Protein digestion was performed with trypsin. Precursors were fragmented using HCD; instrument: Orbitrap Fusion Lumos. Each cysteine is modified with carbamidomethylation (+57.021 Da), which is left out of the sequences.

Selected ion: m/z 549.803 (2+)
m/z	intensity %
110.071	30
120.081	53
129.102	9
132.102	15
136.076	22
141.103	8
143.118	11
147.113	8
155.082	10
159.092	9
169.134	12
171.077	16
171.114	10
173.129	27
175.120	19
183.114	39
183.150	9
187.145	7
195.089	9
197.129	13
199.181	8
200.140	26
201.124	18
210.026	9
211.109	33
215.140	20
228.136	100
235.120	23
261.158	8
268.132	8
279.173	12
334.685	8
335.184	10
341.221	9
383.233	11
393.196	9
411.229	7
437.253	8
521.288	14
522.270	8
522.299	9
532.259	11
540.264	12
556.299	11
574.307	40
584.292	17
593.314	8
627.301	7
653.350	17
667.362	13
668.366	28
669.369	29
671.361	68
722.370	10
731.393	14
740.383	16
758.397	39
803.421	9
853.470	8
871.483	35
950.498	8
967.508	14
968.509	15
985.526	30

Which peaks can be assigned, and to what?
132.102 -> y1, 279.173 -> y2, 437.253 -> y4, 574.307 -> y5, 671.361 -> y6, 758.397 -> y7, 871.483 -> y8, 985.526 -> y9, 228.136 -> b2, 341.221 -> b3, 967.508 -> b9, 556.299 -> y5-H2O, 653.350 -> y6-H2O, 740.383 -> y7-H2O, 853.470 -> y8-H2O, 968.509 -> y9-NH3, 211.109 -> b2-NH3, 411.229 -> b4-NH3, 803.421 -> b8-NH3, 950.498 -> b9-NH3, 200.140 -> a2, 173.129 -> int LS-CO, 183.114 -> int LS-H2O, 195.089 -> int HG, 201.124 -> int LS, 235.120 -> int PH, 393.196 -> int PHGT, 540.264 -> int PHGTF, 110.071 -> immonium H, 120.081 -> immonium F

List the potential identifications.
LNLSPHGTFL, probability 0.99

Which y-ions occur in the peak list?
y1, y2, y4, y5, y6, y7, y8 and y9.

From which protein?
Tumor necrosis factor ligand superfamily member 13 (TNFSF13, O75888), residues 236 to 245; the same sequence is also encoded elsewhere (other genes: 1).

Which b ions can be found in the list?
b2, b3 and b9.

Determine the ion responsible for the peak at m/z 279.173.
What appears at m/z 279.173 is y2, namely the last 2 residues (FL), charge 1+.